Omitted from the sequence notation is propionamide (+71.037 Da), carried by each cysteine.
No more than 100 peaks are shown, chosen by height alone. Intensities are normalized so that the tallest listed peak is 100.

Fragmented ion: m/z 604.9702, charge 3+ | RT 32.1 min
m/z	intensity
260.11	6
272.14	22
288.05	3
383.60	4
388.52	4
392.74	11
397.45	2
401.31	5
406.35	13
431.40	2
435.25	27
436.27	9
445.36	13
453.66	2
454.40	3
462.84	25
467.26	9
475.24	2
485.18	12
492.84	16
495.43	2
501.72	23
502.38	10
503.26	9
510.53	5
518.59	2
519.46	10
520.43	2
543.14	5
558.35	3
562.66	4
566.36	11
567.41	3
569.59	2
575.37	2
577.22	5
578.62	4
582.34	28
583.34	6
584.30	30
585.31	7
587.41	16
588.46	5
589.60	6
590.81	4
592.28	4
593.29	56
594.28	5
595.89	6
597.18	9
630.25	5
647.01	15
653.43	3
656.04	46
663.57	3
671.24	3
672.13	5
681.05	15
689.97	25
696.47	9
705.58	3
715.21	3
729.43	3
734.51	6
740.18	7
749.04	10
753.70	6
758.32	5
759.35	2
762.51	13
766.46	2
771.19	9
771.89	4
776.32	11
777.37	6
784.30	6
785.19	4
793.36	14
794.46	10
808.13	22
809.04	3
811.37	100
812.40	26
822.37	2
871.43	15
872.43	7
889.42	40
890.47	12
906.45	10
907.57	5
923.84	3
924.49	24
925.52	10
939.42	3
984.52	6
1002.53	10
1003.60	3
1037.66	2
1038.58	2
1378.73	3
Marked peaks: 272.14 is y2 +PR | 435.25 is y3 +Y | 582.34 is y4 +F | 811.37 is y6 +N(deam)N | 406.35 is y6++ | 924.49 is y7 +L | 462.84 is y7++ | 1037.66 is y8 +L | 519.46 is y8++ | 656.04 is y10++ +VC | 749.04 is y12++ +SV | 776.32 is b8 | 889.42 is b9 +L | 445.36 is b9++ | 1002.53 is b10 +L | 501.72 is b10++ | 1378.73 is b13 +N(deam)NF | 689.97 is b13++ | 793.36 is y6-H2O | 906.45 is y7-H2O | 485.18 is b6-H2O | 584.30 is b7-H2O | 758.32 is b8-H2O | 871.43 is b9-H2O | 984.52 is b10-H2O | 492.84 is b10-H2O++ | 681.05 is b13-H2O++ | 762.51 is b14-H2O++ | 696.47 is y5 or y11-H2O++ | 436.27 is y3 M+1 | 583.34 is y4 M+1 | 585.31 is b7-H2O M+1 | 759.35 is b8-H2O M+1 | 777.37 is b8 M+1 | 812.40 is y6 M+1 | 872.43 is b9-H2O M+1 | 890.47 is b9 M+1 | 907.57 is y7-H2O M+1 | 925.52 is y7 M+1 | 1003.60 is b10 M+1
Putative peptide: SGTASVVCLLN(deam)NFYPR (prob. 85%); alternatively SGTASVVCLLNN(deam)FYPR (prob. 10%)
Same sequence; the site is what is uncertain.
Modifications: deamidation on N11 | Chemical formula: C80H125N21O25S | Monoisotopic mass: 1811.8876 Da | Precursor mass error: +0.6 ppm | Bonds covered: 8 of 15 | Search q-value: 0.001

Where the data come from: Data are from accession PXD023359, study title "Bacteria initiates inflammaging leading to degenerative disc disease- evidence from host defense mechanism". Source species: Homo sapiens. The sample: clinical group: degenerated disc. Proteins were subjected to digestion with trypsin. Acquisition details: instrument LTQ Orbitrap Velos, fragmentation CID. Fragment tolerance: 0.5 m/z.